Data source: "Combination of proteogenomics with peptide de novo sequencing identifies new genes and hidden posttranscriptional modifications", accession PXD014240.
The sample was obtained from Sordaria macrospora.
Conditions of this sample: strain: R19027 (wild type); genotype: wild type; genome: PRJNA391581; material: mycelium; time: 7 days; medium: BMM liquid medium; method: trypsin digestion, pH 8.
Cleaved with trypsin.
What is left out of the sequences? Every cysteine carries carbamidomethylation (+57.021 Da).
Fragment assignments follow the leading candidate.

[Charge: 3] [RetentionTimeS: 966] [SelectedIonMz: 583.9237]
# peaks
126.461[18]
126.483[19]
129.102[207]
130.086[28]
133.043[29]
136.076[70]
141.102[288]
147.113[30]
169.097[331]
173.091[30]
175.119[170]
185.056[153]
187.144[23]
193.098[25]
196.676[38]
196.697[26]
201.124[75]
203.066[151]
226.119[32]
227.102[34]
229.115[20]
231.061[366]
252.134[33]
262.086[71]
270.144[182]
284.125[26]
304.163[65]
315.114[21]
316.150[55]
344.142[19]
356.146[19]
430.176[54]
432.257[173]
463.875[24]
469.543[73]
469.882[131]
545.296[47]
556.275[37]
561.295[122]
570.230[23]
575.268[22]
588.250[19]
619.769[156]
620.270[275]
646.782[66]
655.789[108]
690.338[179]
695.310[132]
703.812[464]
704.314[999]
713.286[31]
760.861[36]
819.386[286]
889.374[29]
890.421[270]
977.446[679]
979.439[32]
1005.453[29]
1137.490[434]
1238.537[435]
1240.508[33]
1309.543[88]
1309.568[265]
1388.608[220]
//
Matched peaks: 175.119: y1 | 304.163: y2 | 432.257: y3 | 561.295: y4 | 690.338: y5 | 819.386: y6 | 890.421: y7 | 977.446: y8 | 1137.490: y9 | 1238.537: y10 | 619.769: y10++ | 1309.568: y11 | 703.812: y12++ | 469.543: y12+++ | 231.061: b2 | 344.142: b3 | 646.782: y11-NH3++ | 1388.608: y12-H2O | 695.310: y12-NH3++ | 203.066: a2 | 316.150: a3 | 141.102: int PA-CO | 169.097: int PA | 173.091: int AT | 252.134: int PAT-H2O | 262.086: int TC | 270.144: int PAT | 430.176: int PATC | 133.043: Imm-C(cam)
Best hit: DDIPATCSAEEEKER
Posterior probability: 0.99
Alternatives: none
Calculated mass: 1748.7523 Da
Error: -1.7 ppm
Bonds covered: 13 of 14
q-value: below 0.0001
Protein: Phytanoyl-CoA dioxygenase family protein (SMACR_03481, A0A8S8ZXQ5)
Organism: Sordaria macrospora
Order not fixed by the main ion series: none